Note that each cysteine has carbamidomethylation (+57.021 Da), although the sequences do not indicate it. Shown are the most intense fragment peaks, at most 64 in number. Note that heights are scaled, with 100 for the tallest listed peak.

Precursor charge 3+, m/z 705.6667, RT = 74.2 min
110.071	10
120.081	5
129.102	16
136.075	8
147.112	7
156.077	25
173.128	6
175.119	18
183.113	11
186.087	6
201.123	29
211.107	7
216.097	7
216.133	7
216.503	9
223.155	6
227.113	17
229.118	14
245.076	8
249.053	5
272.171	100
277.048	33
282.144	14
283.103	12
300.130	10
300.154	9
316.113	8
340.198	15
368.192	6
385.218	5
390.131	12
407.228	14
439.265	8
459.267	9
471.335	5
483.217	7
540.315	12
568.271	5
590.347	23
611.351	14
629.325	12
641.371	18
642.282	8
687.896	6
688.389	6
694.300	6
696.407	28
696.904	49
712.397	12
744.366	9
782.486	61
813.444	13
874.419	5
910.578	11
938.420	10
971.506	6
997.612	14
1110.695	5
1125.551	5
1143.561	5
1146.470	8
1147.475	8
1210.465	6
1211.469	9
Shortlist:
* EVAANTADEAGDGTTTATVLAH	secure
Mods: none
Elemental formula: C86H139N25O37
Theoretical neutral mass: 2113.9764 Da
Backbone bonds with an ion: 12 of 21
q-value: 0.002
Residues the ladder does not order: E1-V2, A4-A10, G11-D12, G13-T14
Ions assigned:
mz,ion
201.123,a2
156.077,y1
227.113,y2
340.198,y3
282.144,b3-H2O
407.228,y8++
229.118,b2
611.351,y6
813.444,y8
540.315,y5
712.397,y7
110.071,immonium H
300.154,b3
439.265,y4
316.113,internal ADE
211.107,b2-H2O
971.506,y10
568.271,b6-H2O
1125.551,y12-H2O
1143.561,y12

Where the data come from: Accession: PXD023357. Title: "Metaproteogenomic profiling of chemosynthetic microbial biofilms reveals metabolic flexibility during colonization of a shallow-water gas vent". Conditions of this sample: organism: microbial mat metagenome (Epsilon- and Gammaproteobacteria); material: filamentous microbial biofilm; setting: shallow-water marine gas vent, about 3 m depth; extract: total protein, Laemmli buffer and urea, in-gel trypsin digest; method: label-free nanoLC-MS/MS, C18, Q Exactive HF, data-dependent acquisition. For digestion, trypsin was used.